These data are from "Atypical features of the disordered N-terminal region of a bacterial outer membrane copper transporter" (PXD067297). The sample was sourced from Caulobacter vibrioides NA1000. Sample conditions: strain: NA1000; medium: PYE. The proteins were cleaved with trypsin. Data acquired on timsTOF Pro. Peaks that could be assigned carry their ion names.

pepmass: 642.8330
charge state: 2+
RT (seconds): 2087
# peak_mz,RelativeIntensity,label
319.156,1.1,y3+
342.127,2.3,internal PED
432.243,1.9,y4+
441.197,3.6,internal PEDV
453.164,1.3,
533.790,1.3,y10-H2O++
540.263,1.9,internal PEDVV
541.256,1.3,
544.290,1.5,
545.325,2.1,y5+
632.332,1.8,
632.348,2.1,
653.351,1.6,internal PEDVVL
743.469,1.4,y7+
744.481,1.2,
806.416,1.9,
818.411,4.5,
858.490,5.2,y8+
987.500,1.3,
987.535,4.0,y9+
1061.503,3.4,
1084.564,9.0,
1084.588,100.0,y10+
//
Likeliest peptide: AEPEDVVLLDGK (prob. 0.90)
Error: -7.4 ppm; Backbone bonds with an ion: 7 of 11; Protein: Polyphosphate kinase (ppk1, A0A0H3C7E3); Protein's organism: Caulobacter vibrioides